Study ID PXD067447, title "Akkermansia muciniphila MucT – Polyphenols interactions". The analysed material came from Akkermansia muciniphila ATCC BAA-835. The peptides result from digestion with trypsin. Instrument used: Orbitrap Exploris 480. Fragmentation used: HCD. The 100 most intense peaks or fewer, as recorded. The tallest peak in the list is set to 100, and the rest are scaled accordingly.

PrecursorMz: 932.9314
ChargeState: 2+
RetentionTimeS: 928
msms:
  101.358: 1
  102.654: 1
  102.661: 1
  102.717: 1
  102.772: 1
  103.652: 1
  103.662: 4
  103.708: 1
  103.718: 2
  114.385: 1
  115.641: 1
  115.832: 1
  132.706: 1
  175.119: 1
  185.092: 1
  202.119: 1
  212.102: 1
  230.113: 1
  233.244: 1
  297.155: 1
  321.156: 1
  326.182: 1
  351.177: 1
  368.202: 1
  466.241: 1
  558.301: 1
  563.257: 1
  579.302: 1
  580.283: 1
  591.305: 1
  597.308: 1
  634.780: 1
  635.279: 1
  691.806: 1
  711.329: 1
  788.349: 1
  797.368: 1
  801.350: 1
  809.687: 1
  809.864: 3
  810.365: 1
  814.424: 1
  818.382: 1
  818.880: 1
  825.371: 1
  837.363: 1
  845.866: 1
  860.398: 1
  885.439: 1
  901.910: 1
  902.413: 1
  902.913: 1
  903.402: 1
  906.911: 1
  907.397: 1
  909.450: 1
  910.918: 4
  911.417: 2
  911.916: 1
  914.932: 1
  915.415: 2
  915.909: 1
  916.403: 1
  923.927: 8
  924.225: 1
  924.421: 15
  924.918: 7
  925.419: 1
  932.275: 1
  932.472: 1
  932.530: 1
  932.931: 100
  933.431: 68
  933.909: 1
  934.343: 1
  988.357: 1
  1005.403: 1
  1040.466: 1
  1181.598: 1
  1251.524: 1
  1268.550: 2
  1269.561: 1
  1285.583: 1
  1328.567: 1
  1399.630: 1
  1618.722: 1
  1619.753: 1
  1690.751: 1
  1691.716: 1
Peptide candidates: {"QTPGGRPTNMNMNQYR": "confident"}
Mods: none
Calculated monoisotopic mass: 1863.8468 Da
Precursor error: +0.8 ppm
Intensity explained: 88%
Bonds covered: 8 of 15
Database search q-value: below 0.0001
Organism: Akkermansia muciniphila
Neutral mass: 1863.848 Da
Identified fragments: 175.119 y(1), 466.241 y(3), 580.283 y(4), 711.329 y(5), 825.371 y(6), 1268.550 y(10), 634.780 y(10)++, 818.382 y(14)++, 230.113 b(2), 597.308 b(6), 909.450 b(9), 1285.583 b(12), 1399.630 b(13), 1690.751 b(15), 845.866 b(15)++, 321.156 y(2)-NH3, 563.257 y(4)-NH3, 1251.524 y(10)-NH3, 1618.722 y(14)-NH3, 809.864 y(14)-NH3++, 860.398 y(15)-NH3++, 212.102 b(2)-H2O, 579.302 b(6)-H2O, 691.806 b(13)-NH3++, 837.363 b(15)-NH3++, 202.119 a(2), 923.927 parent-H2O++, 924.421 parent-NH3++, 932.931 parent++, 368.202 PGGR internal, 635.279 y(10)++ M+1, 810.365 y(14)-NH3++ M+1, 818.880 y(14)++ M+1, 924.918 parent-NH3++ M+1, 925.419 parent-NH3++ M+2, 933.431 parent++ M+1, 1269.561 y(10) M+1